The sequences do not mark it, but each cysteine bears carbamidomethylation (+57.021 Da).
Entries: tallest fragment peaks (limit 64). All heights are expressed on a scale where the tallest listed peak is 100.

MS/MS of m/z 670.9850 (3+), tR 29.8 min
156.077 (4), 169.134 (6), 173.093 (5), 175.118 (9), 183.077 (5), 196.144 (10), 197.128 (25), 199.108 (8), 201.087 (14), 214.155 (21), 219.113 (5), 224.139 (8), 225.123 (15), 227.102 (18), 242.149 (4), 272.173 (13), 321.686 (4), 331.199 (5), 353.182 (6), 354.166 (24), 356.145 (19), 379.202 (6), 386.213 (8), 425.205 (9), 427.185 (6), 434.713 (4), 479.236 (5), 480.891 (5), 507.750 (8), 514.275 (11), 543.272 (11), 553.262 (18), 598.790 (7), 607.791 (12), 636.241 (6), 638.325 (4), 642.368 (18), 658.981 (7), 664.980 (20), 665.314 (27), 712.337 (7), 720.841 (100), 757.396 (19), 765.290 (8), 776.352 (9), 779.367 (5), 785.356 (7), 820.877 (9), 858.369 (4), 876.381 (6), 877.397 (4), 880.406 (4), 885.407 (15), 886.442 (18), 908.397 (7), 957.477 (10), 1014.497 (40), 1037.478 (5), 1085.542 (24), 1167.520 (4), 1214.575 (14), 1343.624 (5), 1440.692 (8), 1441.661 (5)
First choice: QLEAEPEEAGAEN[+0.9840]KQNPR (99%)
Formula: C82H131N25O34
Calculated monoisotopic mass: 2009.9290 Da
Mass error: +2.1 ppm
Explained intensity: 85%
Backbone bonds with an ion: 16 of 17
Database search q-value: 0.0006
Protein: Lon protease homolog, mitochondrial (LONP1, A0A6J2CCJ2)
Location: 220-237
Order not shown by the fragments: Q1-L2
Fragment annotation: 173.093 is internal EA-CO | 175.118 is y1 | 183.077 is internal EA-H2O | 199.108 is internal EP-CO | 201.087 is internal EA | 214.155 is a2 | 224.139 is b2-H2O | 225.123 is b2-NH3 | 227.102 is internal EP | 242.149 is b2 | 272.173 is y2 | 321.686 is y5 2+ | 353.182 is b3-H2O | 354.166 is b3-NH3 | 356.145 is internal EPE | 379.202 is y6 2+ | 386.213 is y3 | 425.205 is b4-NH3 | 427.185 is internal EAEP | 434.713 is y7-H2O 2+ | 479.236 is y8 2+ | 507.750 is y9 2+ | 514.275 is y4 | 543.272 is y10 2+ | 553.262 is b5-H2O | 598.790 is y11-H2O 2+ | 607.791 is y11 2+ | 642.368 is y5 | 664.980 is precursor-H2O 3+ | 665.314 is precursor-NH3 3+ | 712.337 is y13-NH3 2+ | 720.841 is y13 2+ | 757.396 is y6 | 776.352 is y14-H2O 2+ | 779.367 is b7-H2O | 785.356 is y14 2+ | 820.877 is y15 2+ | 876.381 is y16-H2O 2+ | 885.407 is y16 2+ | 886.442 is y7 | 908.397 is b8-H2O | 957.477 is y8 | 1014.497 is y9 | 1085.542 is y10 | 1214.575 is y11 | 1343.624 is y12 | 1440.692 is y13

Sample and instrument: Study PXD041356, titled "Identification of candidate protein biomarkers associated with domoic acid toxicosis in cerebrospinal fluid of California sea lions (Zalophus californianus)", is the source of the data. Species: Zalophus californianus. Sample details: material: cerebrospinal fluid; setting: stranded animals in rehabilitation, collected post-mortem. Protein digestion was performed with trypsin. Instrument for these spectra: Orbitrap Fusion Lumos.